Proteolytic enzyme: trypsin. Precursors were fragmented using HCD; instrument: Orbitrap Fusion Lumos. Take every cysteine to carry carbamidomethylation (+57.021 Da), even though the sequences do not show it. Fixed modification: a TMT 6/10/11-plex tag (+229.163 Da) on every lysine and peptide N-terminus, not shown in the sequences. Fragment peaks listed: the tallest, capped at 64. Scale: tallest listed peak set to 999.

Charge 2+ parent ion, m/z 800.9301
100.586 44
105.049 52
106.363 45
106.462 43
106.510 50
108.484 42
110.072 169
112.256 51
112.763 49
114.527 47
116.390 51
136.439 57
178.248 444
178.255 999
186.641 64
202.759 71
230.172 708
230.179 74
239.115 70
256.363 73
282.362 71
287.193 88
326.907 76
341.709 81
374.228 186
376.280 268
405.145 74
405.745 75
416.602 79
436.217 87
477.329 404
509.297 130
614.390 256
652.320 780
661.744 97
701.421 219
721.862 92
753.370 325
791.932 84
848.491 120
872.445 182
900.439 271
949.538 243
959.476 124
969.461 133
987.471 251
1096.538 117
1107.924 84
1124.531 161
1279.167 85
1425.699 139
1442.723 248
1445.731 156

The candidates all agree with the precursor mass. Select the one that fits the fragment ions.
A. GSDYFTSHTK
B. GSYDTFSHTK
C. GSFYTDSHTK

Option B.

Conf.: 0.99
Annotated peaks:
376.280,y1
477.329,y2
614.390,y3
701.421,y4
848.491,y5
949.538,y6
287.193,b1
374.228,b2
652.320,b4
753.370,b5
900.439,b6
987.471,b7
1124.531,b8
969.461,b7-H2O
509.297,a3
872.445,a6
959.476,a7
1096.538,a8
791.932,parent-H2O 2+
239.115,int HT
110.072,immonium H
230.172,cleaved tag